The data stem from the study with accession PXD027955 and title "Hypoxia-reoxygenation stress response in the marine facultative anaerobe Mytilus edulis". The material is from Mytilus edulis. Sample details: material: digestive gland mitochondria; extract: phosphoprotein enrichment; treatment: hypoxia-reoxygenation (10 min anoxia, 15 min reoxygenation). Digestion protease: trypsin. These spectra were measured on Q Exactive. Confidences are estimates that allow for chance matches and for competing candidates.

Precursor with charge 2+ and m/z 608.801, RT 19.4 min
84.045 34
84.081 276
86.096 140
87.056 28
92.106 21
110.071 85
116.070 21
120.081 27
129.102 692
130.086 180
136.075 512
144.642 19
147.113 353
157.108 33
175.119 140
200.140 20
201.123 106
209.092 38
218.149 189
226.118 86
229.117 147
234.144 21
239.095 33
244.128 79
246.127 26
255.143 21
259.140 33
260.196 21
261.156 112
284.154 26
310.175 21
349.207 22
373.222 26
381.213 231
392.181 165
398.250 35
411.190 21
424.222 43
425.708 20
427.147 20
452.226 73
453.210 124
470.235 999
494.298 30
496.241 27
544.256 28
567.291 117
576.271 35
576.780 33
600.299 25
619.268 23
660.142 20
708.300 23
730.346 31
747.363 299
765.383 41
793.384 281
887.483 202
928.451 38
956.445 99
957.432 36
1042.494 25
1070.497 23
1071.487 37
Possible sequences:
1) RPTDPPEYNK: 0.99
PTMs: none | Chemical formula: C53H81N15O18 | Backbone bonds with an ion: 5 of 9 | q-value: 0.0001 | Measured neutral mass: 1215.587 Da
Annotation: 147.11 [y1], 261.16 [y2], 424.22 [y3], 747.36 [y6], 470.24 [b4], 567.29 [b5], 793.38 [b7], 956.45 [b8], 1070.50 [b9], 129.10 [y1-H2O], 130.09 [y1-NH3], 244.13 [y2-NH3], 730.35 [y6-NH3], 1042.49 [y9-H2O], 452.23 [b4-H2O], 453.21 [b4-NH3], 928.45 [a8], 411.19 [int. PTDP], 84.05 [imm. E-H2O], 84.08 [imm. K-NH3], 87.06 [imm. N], 136.08 [imm. Y]